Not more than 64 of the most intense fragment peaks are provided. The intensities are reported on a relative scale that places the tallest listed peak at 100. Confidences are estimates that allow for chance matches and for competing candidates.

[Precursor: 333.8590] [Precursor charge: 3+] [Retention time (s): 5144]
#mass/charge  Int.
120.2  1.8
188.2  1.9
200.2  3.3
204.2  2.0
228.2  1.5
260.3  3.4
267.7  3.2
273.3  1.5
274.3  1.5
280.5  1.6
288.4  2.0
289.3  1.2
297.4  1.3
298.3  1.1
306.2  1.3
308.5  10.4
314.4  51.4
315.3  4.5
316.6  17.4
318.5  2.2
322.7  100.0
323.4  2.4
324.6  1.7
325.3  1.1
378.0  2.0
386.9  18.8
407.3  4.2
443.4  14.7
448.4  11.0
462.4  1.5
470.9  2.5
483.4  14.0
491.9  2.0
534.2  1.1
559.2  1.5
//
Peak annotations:
| m/z | ion |
|---|---|
| 260.3 | y2+ |
| 407.3 | y3+ |
| 204.2 | y3++ |
| 318.5 | y5++ |
| 386.9 | y6++ |
| 443.4 | y7++ |
| 200.2 | a2+ |
Proposed sequence: NIHLDFLK
Probability: 90%
Calculated monoisotopic mass: 998.5549 Da | Precursor mass error: +0.3 ppm | Bond coverage: 5 of 7 | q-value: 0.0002 | Precursor neutral mass: 998.555 Da | Stretches of unproven order: L4-D5, L7-K8

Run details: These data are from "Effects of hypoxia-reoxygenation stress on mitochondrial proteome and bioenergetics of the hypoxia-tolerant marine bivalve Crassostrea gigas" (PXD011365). The sample analysed here came from Magallana gigas. Conditions of this sample: material: gill mitochondria; extract: phosphoprotein-enriched mitochondrial proteins. The sample was digested using trypsin. Precursors were fragmented using CID. Fragment masses are of low resolution, good to about 0.5 m/z.